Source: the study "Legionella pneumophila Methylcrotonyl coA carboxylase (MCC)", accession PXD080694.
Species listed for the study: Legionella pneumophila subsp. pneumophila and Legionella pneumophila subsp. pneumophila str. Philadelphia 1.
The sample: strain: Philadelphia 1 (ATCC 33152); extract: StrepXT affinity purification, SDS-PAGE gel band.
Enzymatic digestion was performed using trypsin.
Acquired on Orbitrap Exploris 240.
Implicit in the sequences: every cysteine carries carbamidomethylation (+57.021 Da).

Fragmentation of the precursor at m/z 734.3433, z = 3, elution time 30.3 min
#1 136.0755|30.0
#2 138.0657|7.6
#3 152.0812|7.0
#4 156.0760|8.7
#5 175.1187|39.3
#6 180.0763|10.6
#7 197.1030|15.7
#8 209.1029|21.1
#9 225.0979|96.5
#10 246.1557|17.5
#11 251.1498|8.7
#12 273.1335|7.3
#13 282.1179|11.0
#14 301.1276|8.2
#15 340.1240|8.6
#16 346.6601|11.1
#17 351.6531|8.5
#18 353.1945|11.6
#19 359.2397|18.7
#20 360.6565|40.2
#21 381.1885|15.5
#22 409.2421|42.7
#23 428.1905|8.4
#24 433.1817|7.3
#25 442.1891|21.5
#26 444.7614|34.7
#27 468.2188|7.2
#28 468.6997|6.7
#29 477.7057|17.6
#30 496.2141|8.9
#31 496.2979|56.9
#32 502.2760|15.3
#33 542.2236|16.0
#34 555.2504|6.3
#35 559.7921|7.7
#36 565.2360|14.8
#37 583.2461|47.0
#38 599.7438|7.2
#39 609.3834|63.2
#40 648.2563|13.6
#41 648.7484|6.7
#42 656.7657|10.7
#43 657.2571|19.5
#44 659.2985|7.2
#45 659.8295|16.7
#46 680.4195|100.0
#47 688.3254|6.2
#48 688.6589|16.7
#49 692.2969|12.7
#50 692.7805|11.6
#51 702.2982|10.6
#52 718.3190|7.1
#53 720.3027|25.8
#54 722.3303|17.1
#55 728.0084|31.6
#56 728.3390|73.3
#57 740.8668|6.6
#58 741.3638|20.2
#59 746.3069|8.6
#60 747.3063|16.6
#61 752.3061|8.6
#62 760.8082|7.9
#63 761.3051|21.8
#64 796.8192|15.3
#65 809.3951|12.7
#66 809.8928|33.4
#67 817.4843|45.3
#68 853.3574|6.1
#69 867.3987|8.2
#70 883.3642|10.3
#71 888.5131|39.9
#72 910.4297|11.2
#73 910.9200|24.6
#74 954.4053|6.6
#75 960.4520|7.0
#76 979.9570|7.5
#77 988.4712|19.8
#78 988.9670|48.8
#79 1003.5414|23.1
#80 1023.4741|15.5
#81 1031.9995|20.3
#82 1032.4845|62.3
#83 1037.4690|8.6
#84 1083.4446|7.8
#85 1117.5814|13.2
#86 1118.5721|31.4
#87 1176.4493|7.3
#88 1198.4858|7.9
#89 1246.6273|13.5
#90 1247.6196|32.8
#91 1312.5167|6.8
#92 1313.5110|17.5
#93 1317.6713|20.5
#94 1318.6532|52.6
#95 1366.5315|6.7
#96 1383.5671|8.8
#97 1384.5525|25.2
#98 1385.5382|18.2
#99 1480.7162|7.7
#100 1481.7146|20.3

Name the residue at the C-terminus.
Arginine (R).

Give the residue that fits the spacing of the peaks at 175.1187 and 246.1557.
It works out to 71.0370, which fits alanine (A) (residue mass 71.0371).

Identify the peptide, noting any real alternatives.
1. HSGVSDHYAEN[Deamidated]DAHALHLAR (prob. 0.99)

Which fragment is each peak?
175.1187	y1
246.1557	y2
359.2397	y3
496.2979	y4
609.3834	y5
680.4195	y6
817.4843	y7
409.2421	y7(2+)
888.5131	y8
444.7614	y8(2+)
1003.5414	y9
502.2760	y9(2+)
1118.5721	y10
559.7921	y10(2+)
1247.6196	y11
1318.6532	y12
659.8295	y12(2+)
1481.7146	y13
741.3638	y13(2+)
809.8928	y14(2+)
867.3987	y15(2+)
910.9200	y16(2+)
960.4520	y17(2+)
988.9670	y18(2+)
1032.4845	y19(2+)
688.6589	y19(3+)
225.0979	b2
282.1179	b3
381.1885	b4
468.2188	b5
583.2461	b6
720.3027	b7
360.6565	b7(2+)
883.3642	b8
442.1891	b8(2+)
954.4053	b9
477.7057	b9(2+)
1083.4446	b10
542.2236	b10(2+)
1198.4858	b11
599.7438	b11(2+)
1313.5110	b12
657.2571	b12(2+)
1384.5525	b13
692.7805	b13(2+)
761.3051	b14(2+)
796.8192	b15(2+)
853.3574	b16(2+)
979.9570	y18-H2O(2+)
1023.4741	y19-H2O(2+)
565.2360	b6-H2O
702.2982	b7-H2O
351.6531	b7-H2O(2+)
433.1817	b8-H2O(2+)
468.6997	b9-H2O(2+)
648.2563	b12-H2O(2+)
648.7484	b12-NH3(2+)
1366.5315	b13-H2O
752.3061	b14-H2O(2+)
197.1030	a2
353.1945	a4
555.2504	a6
728.3390	p-H2O(3+)
209.1029	int AH
251.1498	int LH
273.1335	int HY-CO
301.1276	int HY
340.1240	int SDH
136.0755	Y immonium